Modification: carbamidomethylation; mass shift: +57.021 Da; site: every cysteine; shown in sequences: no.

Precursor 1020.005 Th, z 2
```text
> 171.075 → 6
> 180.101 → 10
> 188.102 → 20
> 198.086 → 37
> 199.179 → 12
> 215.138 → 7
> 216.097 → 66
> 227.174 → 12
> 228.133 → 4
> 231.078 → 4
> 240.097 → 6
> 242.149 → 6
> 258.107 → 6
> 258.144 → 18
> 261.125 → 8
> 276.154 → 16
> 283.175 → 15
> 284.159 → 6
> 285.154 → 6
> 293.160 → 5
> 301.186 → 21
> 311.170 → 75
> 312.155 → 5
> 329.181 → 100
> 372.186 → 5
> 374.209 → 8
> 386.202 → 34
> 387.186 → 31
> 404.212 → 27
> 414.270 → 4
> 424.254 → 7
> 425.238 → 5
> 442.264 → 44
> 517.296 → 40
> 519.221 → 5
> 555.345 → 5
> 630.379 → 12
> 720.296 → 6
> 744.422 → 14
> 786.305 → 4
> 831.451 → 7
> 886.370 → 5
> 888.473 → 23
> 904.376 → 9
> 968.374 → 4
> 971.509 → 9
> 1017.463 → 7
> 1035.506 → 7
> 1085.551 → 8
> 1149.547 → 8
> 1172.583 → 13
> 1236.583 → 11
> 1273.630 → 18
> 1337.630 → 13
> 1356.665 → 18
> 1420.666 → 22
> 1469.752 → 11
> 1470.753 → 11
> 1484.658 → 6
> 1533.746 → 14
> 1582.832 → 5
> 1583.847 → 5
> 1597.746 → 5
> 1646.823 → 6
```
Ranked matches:
1) NTIIIM[Oxidation]TSNM[Oxidation]GSNIIQEK	0.99
Formula: C84H147N23O31S2 | Explained intensity: 85% | Bond coverage: 15 of 17 | Species: Flavobacterium johnsoniae | Neutral mass: 2037.995 Da
Peak annotations: 276.154 -> y2, 404.212 -> y3, 517.296 -> y4, 630.379 -> y5, 744.422 -> y6, 831.451 -> y7, 888.473 -> y8, 1035.506 -> y9, 1149.547 -> y10, 1236.583 -> y11, 1337.630 -> y12, 1484.658 -> y13, 1597.746 -> y14, 216.097 -> b2, 329.181 -> b3, 442.264 -> b4, 555.345 -> b5, 258.144 -> y2-18, 386.202 -> y3-18, 387.186 -> y3-17, 971.509 -> y9-64, 1085.551 -> y10-64, 1172.583 -> y11-64, 1273.630 -> y12-64, 1420.666 -> y13-64, 1533.746 -> y14-64, 1646.823 -> y15-64, 198.086 -> b2-18, 311.170 -> b3-18, 312.155 -> b3-17, 424.254 -> b4-18, 425.238 -> b4-17, 188.102 -> a2, 301.186 -> a3, 414.270 -> a4, 199.179 -> internal II-28, 215.138 -> internal TI, 227.174 -> internal II, 228.133 -> internal NI, 240.097 -> internal QE-18, 242.149 -> internal IQ, 258.107 -> internal QE, 261.125 -> internal IM[Oxidation], 372.186 -> internal GSNI, 374.209 -> internal IIM[Oxidation]

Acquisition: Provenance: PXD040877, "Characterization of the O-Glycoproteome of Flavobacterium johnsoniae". organism=Flavobacterium johnsoniae UW101. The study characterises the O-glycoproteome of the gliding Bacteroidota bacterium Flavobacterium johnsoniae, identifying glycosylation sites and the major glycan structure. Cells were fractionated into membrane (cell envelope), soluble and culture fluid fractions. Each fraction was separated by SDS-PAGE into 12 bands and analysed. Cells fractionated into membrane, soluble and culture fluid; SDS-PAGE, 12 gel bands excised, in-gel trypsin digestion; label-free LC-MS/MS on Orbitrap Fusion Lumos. Experimental condition: strain: UW101; material: soluble fraction; extract: SDS-PAGE gel bands, trypsin digest. Proteins were cut into peptides with trypsin. Run on Orbitrap Fusion Lumos.